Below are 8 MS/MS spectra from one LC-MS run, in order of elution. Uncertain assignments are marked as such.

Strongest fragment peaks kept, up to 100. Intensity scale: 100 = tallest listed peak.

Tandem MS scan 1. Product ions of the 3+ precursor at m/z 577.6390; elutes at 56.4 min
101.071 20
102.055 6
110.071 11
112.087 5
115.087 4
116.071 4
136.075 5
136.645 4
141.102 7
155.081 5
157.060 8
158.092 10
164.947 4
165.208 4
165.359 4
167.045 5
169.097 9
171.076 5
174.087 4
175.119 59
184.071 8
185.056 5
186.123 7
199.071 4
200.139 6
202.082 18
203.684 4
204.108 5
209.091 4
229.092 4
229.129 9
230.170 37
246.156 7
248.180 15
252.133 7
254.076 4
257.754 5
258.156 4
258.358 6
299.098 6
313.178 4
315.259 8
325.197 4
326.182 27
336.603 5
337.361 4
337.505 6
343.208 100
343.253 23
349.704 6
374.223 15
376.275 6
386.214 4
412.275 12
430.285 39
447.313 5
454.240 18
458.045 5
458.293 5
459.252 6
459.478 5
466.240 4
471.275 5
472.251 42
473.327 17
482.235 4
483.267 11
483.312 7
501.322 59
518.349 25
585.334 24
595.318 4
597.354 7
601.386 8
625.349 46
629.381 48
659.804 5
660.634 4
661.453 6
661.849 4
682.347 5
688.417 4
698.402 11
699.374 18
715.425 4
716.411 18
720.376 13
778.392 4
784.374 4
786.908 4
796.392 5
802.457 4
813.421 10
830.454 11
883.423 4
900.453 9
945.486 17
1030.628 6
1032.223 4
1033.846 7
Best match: [TMT6plex]-LSAQSNSNNIEPAR selected as M+1
Estimated confidence: 99%
Alternatives: none
Modified residues: a TMT 6/10/11-plex tag on the N-terminus; Molecular formula: C68[13C]4H121N22[15N]O26; Share of listed intensity explained: 65%; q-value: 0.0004; Protein match: E3 ubiquitin-protein ligase TRIP12 (Trip12, G5E870); Protein positions: 1086-1099; Taxon: Mus musculus; Stretches of unproven order: none
Annotated peaks: y1+ = 175.119; y2+ = 246.156; y3+ = 343.208; y4+ = 472.251; y5+ = 585.334; y6+ = 699.374; y7+ = 813.421; y8+ = 900.453; b1+ = 343.253; b2+ = 430.285; b3+ = 501.322; b4+ = 629.381; b5+ = 716.411; b6+ = 830.454; y1-NH3+ = 158.092; y2-NH3+ = 229.129; y3-H2O+ = 325.197; y3-NH3+ = 326.182; y4-H2O+ = 454.240; y6-NH3+ = 682.347; y7-NH3+ = 796.392; y8-NH3+ = 883.423; b2-H2O+ = 412.275; b3-H2O+ = 483.312; b5-H2O+ = 698.402; a1+ = 315.259; a3+ = 473.327; a4+ = 601.386; a5+ = 688.417; a6+ = 802.457; int. PA-CO = 141.102; int. PA = 169.097; int. SN-CO = 174.087; int. SN-H2O = 184.071; int. SN = 202.082; int. NN = 229.092; imm Q = 101.071; imm E = 102.055; imm R-NH3 = 112.087; whole tag = 230.170

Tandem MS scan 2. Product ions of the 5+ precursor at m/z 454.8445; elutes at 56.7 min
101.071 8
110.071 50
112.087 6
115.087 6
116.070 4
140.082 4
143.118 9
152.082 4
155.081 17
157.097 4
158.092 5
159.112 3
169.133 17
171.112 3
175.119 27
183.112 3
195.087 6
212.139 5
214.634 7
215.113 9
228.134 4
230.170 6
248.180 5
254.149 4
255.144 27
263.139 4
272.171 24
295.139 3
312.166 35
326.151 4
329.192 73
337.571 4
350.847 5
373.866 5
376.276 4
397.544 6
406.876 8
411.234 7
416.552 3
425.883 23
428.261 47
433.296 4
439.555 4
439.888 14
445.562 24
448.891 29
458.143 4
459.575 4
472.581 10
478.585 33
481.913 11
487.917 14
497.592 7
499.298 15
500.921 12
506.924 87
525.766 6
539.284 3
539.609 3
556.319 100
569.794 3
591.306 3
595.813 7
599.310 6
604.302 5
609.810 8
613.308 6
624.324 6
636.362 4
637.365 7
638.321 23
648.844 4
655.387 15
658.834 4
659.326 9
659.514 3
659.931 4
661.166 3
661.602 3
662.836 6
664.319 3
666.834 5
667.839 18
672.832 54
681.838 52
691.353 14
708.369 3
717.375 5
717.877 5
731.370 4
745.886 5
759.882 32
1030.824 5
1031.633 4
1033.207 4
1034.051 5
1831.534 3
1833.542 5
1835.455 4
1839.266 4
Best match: [TMT6plex]-HGNRGEP[Oxidation]GPAGSVGPVGAVGPR
Estimated confidence: 65%
Alternatives: none
Annotated peaks: y1+ = 175.119; y2+ = 272.171; y3+ = 329.192; y4+ = 428.261; y4++ = 214.634; y5+ = 499.298; y6+ = 556.319; y7+ = 655.387; b8++ = 525.766; b8+++ = 350.847; b10++ = 609.810; b10+++ = 406.876; b11++ = 638.321; b11+++ = 425.883; b12++ = 681.838; b13++ = 731.370; b13+++ = 487.917; b14++ = 759.882; b14+++ = 506.924; b17+++ = 591.306; y1-NH3+ = 158.092; y2-NH3+ = 255.144; y3-NH3+ = 312.166; y4-NH3+ = 411.234; b12-H2O++ = 672.832; int. AV-CO = 143.118; int. GP = 155.081; int. VG = 157.097; int. AV = 171.112; int. VGA = 228.134; int. VGP = 254.149; imm H = 110.071; imm R-NH3 = 112.087; whole tag = 230.170

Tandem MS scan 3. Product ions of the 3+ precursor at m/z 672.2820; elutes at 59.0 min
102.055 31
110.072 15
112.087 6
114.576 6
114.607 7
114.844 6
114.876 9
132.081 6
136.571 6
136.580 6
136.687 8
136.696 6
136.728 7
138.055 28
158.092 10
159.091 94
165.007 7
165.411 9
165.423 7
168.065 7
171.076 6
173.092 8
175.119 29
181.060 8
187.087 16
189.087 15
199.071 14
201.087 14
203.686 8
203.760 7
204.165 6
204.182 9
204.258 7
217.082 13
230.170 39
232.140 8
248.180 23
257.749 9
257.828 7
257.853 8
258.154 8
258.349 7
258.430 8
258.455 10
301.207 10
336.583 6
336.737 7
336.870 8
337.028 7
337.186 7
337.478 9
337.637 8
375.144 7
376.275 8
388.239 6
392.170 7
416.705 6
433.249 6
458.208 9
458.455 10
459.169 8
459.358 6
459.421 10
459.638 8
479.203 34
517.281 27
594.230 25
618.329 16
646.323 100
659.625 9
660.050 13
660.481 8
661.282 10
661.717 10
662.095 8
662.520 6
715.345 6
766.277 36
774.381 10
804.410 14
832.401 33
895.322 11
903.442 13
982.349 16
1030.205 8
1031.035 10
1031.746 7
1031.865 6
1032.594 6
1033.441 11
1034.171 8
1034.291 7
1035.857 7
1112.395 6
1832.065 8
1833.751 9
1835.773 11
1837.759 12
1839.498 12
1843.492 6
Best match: [TMT6plex]-ASEEWAESEGDDSC[Carbamidomethyl]GR selected as M+1
Estimated confidence: 99%
Alternatives: none
Modified residues: a TMT 6/10/11-plex tag on the N-terminus and carbamidomethylation on C14; Molecular formula: C77[13C]4H121N22[15N]O35S; Share of listed intensity explained: 45%; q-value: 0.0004; Protein match: Little elongation complex subunit 1 (Ice1, E9Q286); Protein positions: 1202-1217; Taxon: Mus musculus; Stretches of unproven order: G10-D11
Annotated peaks: y1+ = 175.119; y2+ = 232.140; y3+ = 392.170; y4+ = 479.203; y5+ = 594.230; y7+ = 766.277; y8+ = 895.322; y9+ = 982.349; b1+ = 301.207; b2+ = 388.239; b3+ = 517.281; b4+ = 646.323; b5+ = 832.401; b6+ = 903.442; y1-NH3+ = 158.092; y3-NH3+ = 375.144; a4+ = 618.329; a5+ = 804.410; imm E = 102.055; imm R-NH3 = 112.087; imm W = 159.091; whole tag = 230.170

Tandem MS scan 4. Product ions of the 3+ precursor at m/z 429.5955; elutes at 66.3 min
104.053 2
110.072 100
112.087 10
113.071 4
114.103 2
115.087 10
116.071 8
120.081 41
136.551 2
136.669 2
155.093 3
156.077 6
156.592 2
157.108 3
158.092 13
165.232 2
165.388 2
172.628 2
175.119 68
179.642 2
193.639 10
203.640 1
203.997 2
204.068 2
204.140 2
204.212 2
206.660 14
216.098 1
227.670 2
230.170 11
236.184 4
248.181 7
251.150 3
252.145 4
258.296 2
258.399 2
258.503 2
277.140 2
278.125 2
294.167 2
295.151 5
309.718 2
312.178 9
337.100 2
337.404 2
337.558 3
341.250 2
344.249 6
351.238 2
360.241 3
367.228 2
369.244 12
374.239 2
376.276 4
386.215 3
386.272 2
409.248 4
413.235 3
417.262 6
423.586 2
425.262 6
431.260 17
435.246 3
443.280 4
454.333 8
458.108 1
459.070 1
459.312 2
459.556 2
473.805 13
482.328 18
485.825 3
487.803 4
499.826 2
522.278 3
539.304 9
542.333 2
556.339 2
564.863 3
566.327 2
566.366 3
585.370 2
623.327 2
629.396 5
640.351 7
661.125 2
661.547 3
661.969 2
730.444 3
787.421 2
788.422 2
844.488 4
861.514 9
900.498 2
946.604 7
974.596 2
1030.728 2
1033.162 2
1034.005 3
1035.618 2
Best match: [TMT6plex]-RIFTNLHR selected as M+1
Estimated confidence: 99%
Alternatives: none
Modified residues: a TMT 6/10/11-plex tag on the N-terminus; Molecular formula: C55[13C]4H97N18[15N]O13; Share of listed intensity explained: 64%; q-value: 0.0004; Protein match: Phosphatidylinositol transfer protein beta isoform (Pitpnb, P53811); Protein positions: 219-226; Taxon: Mus musculus; Stretches of unproven order: none
Annotated peaks: y1+ = 175.119; y2+ = 312.178; y2++ = 156.592; y3+ = 425.262; y4+ = 539.304; y5+ = 640.351; y6+ = 787.421; y7+ = 900.498; b1+ = 386.272; b1++ = 193.639; b4++ = 374.239; b5+ = 861.514; b5++ = 431.260; b6+ = 974.596; b6++ = 487.803; y1-H2O+ = 157.108; y1-NH3+ = 158.092; y2-H2O+ = 294.167; y2-NH3+ = 295.151; y4-NH3+ = 522.278; y5-NH3+ = 623.327; b2-NH3+ = 482.328; b3-NH3+ = 629.396; b4-NH3+ = 730.444; b5-NH3+ = 844.488; a6+ = 946.604; prec-NH3+++ = 423.586; int. TN = 216.098; int. LH = 251.150; imm H = 110.072; imm R-NH3 = 112.087; imm F = 120.081; whole tag = 230.170; y6+ isotope = 788.422

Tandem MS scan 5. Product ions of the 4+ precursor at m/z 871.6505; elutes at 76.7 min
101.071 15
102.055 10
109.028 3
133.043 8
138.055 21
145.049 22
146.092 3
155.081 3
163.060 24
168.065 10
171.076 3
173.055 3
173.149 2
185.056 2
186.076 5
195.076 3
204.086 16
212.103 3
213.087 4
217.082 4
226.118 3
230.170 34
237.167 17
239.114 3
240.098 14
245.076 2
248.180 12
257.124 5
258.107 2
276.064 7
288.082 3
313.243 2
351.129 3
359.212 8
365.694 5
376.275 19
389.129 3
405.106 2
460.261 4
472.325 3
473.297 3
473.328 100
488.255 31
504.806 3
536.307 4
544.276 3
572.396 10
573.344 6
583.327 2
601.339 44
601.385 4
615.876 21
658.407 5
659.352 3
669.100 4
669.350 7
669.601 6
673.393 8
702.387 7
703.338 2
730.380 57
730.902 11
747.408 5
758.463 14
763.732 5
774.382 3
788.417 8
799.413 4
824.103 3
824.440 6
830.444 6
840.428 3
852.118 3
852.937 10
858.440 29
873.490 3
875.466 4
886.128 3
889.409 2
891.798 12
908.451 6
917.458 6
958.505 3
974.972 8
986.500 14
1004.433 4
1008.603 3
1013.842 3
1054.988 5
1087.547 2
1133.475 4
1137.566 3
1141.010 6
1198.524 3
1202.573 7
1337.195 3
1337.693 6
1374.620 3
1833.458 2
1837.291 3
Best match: [TMT6plex]-EELEQQTDGDC[Carbamidomethyl]DEEDDDK[TMT6plex]DGEVPK[TMT6plex] selected as M+1
Estimated confidence: 99%
Alternatives: none
Modified residues: a TMT 6/10/11-plex tag on the N-terminus, carbamidomethylation on C11, a TMT 6/10/11-plex tag on K18 and a TMT 6/10/11-plex tag on K24; Molecular formula: C133[13C]12H227N32[15N]3O61S; Share of listed intensity explained: 68%; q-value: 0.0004; Protein match: Translocation protein SEC62 (Sec62, Q8BU14); Protein positions: 369-392; Taxon: Mus musculus; Stretches of unproven order: G9-D10, G20-E21
Annotated peaks: y1+ = 376.275; y2+ = 473.328; y2++ = 237.167; y3+ = 572.396; y5+ = 758.463; y6+ = 873.490; y7++ = 615.876; y8++ = 673.393; y9++ = 730.902; y10++ = 788.417; y11++ = 852.937; y12++ = 917.458; y13++ = 974.972; y14++ = 1054.988; y16++ = 1141.010; y17++ = 1198.524; b1+ = 359.212; b2+ = 488.255; b3+ = 601.339; b4+ = 730.380; b5+ = 858.440; b6+ = 986.500; b7+ = 1087.547; b8+ = 1202.573; b10+ = 1374.620; y12-H2O++ = 908.451; b3-H2O+ = 583.327; b5-H2O+ = 840.428; a2+ = 460.261; a3+ = 573.344; a4+ = 702.387; a5+ = 830.444; a6+ = 958.505; int. DG = 173.055; int. TD = 217.082; int. EQ-H2O = 240.098; int. DE = 245.076; int. QQ = 257.124; int. EQ = 258.107; int. DC[Carbamidomethyl] = 276.064; int. DGD = 288.082; int. TDGD = 389.129; int. C[Carbamidomethyl]DE = 405.106; int. K[TMT6plex]DGE = 659.352; imm Q = 101.071; imm E = 102.055; imm C(cam) = 133.043; whole tag = 230.170

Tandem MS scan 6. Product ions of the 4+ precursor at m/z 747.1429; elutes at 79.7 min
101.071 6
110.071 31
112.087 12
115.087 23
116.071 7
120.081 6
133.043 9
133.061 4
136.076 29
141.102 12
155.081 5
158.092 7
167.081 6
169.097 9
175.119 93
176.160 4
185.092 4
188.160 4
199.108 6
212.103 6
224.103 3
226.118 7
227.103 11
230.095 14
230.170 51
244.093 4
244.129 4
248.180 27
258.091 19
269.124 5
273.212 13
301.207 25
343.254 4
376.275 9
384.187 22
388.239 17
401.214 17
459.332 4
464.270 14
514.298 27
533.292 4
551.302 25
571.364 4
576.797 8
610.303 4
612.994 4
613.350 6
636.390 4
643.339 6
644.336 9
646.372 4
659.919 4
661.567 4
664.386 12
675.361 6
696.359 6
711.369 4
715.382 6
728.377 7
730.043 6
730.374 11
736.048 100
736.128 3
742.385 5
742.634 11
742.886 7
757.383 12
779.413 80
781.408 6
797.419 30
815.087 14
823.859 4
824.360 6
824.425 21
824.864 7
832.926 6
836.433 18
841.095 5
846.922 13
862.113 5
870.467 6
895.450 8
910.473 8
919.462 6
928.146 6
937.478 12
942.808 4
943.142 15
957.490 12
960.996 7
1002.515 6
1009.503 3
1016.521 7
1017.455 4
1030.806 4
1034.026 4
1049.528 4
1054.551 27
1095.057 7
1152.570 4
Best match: [TMT6plex]-AYSIDGPNTSRPQSARPSINEIPER selected as M+1
Estimated confidence: 99%
Alternatives: none
Modified residues: a TMT 6/10/11-plex tag on the N-terminus; Molecular formula: C124[13C]4H207N38[15N]O43; Share of listed intensity explained: 68%; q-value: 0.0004; Protein match: Erbin (Erbin, Q80TH2); Protein positions: 1123-1147; Taxon: Mus musculus; Stretches of unproven order: P7-T9, S10-R11, P12-R16, P23-E24
Annotated peaks: y1+ = 175.119; y3+ = 401.214; y4+ = 514.298; y5+ = 643.339; y6+ = 757.383; y7+ = 870.467; y8+ = 957.490; y9+ = 1054.551; y14++ = 797.419; y16+++ = 612.994; y20+++ = 736.048; y23+++ = 841.095; y24+++ = 895.450; b1+ = 301.207; b2+ = 464.270; b3+ = 551.302; b4+ = 664.386; b5+ = 779.413; b6+ = 836.433; b11++ = 696.359; b16+++ = 644.336; b20+++ = 781.408; b21+++ = 824.425; b22+++ = 862.113; b24+++ = 937.478; y1-NH3+ = 158.092; y3-NH3+ = 384.187; y16-NH3++ = 910.473; y17-NH3++ = 960.996; y20-NH3++ = 1095.057; y21-NH3++ = 1152.570; b3-H2O+ = 533.292; b4-H2O+ = 646.372; b18-NH3++ = 1049.528; a1+ = 273.212; a4+ = 636.390; prec-H2O++++ = 742.385; prec-NH3++++ = 742.634; int. GP = 155.081; int. PS-H2O = 167.081; int. PS = 185.092; int. PE-CO = 199.108; int. PN = 212.103; int. PQ = 226.118; int. PE = 227.103; int. NE = 244.093; int. GPN = 269.124; imm Q = 101.071; imm R-NH3 = 112.087; imm Y = 136.076; whole tag = 230.170; prec-NH3++++ isotope = 742.886

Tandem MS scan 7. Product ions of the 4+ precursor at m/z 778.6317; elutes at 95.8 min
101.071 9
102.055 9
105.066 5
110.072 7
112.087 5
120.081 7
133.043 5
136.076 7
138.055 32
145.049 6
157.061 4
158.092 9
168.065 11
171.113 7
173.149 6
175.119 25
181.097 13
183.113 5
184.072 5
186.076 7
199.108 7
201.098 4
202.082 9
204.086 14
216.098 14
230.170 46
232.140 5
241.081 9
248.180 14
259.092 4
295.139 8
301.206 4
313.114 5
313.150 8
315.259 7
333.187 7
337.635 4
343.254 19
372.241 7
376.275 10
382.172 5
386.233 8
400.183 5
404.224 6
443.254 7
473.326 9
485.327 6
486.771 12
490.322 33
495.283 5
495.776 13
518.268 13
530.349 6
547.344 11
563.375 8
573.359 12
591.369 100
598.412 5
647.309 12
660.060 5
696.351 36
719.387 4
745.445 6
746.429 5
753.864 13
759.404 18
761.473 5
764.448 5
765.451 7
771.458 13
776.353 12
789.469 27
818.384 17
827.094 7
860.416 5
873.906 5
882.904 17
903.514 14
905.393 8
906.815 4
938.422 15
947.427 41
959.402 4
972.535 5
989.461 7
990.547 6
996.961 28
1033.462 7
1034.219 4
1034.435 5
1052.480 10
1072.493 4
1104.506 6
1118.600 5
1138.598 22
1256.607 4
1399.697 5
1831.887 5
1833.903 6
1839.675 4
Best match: [TMT6plex]-LFTPTNSQVEEEDK[TMT6plex]EEEENATGR selected as M+1
Estimated confidence: 99%
Alternatives: none
Modified residues: a TMT 6/10/11-plex tag on the N-terminus and a TMT 6/10/11-plex tag on K14; Molecular formula: C125[13C]8H210N32[15N]2O51; Share of listed intensity explained: 65%; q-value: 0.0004; Protein match: Rab11 family-interacting protein 5 (Rab11fip5, Q6ZQ33); Protein positions: 919-941; Taxon: Mus musculus; Stretches of unproven order: P4-T5
Annotated peaks: y1+ = 175.119; y2+ = 232.140; y3+ = 333.187; y4+ = 404.224; y5+ = 518.268; y6+ = 647.309; y7+ = 776.353; y8+ = 905.393; y9+ = 1034.435; y10++ = 696.351; y11++ = 753.864; y12++ = 818.384; y13++ = 882.904; y14++ = 947.427; y15++ = 996.961; y17++ = 1104.506; b1+ = 343.254; b2+ = 490.322; b3+ = 591.369; b5+ = 789.469; b6+ = 903.514; b7+ = 990.547; b8+ = 1118.600; y1-NH3+ = 158.092; y13-H2O++ = 873.906; y14-H2O++ = 938.422; y16-NH3++ = 1052.480; b3-H2O+ = 573.359; b5-H2O+ = 771.458; b7-H2O+ = 972.535; a1+ = 315.259; a3+ = 563.375; a5+ = 761.473; int. TP-CO = 171.113; int. TP-H2O = 181.097; int. NS-H2O = 184.072; int. TP = 199.108; int. NS = 202.082; int. TN = 216.098; int. EE-H2O = 241.081; int. EE = 259.092; int. PTN-H2O = 295.139; int. PTN = 313.150; int. PTNS = 400.183; imm Q = 101.071; imm E = 102.055; imm R-NH3 = 112.087; imm F = 120.081; whole tag = 230.170

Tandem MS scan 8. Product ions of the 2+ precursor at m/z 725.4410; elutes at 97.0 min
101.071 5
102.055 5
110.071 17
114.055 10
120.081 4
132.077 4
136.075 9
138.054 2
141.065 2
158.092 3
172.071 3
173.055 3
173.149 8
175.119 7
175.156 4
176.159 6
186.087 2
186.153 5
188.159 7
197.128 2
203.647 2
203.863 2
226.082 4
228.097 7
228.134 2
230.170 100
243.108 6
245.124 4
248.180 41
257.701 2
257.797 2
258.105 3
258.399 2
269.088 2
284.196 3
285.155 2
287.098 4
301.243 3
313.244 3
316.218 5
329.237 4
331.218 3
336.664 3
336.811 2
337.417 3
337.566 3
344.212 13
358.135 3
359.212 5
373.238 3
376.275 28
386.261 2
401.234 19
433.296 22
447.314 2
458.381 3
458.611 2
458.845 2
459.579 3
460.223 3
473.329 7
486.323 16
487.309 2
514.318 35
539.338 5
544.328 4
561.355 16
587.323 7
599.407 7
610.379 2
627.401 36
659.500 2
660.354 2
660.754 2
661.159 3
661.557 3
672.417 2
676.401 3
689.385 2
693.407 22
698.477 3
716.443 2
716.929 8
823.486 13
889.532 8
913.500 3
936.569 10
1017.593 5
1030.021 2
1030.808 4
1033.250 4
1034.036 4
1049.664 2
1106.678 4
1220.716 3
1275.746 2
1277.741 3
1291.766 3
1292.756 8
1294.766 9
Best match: [TMT6plex]-NGLLVYQGK[TMT6plex]
Estimated confidence: 99%
Alternatives: none
Modified residues: a TMT 6/10/11-plex tag on the N-terminus and a TMT 6/10/11-plex tag on K9; Molecular formula: C61[13C]8H114N14[15N]2O17; Share of listed intensity explained: 52%; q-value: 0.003; Protein match: NADH-cytochrome b5 reductase 3 (Cyb5r3, Q9DCN2); Protein positions: 146-154; Taxon: Mus musculus; Stretches of unproven order: V5-Y6
Annotated peaks: y1+ = 376.275; y2+ = 433.296; y3+ = 561.355; y5+ = 823.486; y6+ = 936.569; y8+ = 1106.678; b1+ = 344.212; b2+ = 401.234; b3+ = 514.318; b4+ = 627.401; b6+ = 889.532; b7+ = 1017.593; y3-NH3+ = 544.328; b4-NH3+ = 610.379; a1+ = 316.218; a2+ = 373.238; a3+ = 486.323; a4+ = 599.407; prec-H2O++ = 716.443; prec-NH3++ = 716.929; int. GLL = 284.196; imm Q = 101.071; imm Y = 136.075; whole tag = 230.170

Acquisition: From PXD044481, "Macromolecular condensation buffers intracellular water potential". Organism(s): Mus musculus. Recorded for this sample: material: primary lung fibroblasts; tmt channels: control, hypoosmotic, hyperosmotic, low temperature, high temperature (duplicates) mixed in one run. Digestion was done with trypsin. The spectra come from Q Exactive, and fragmentation was by HCD.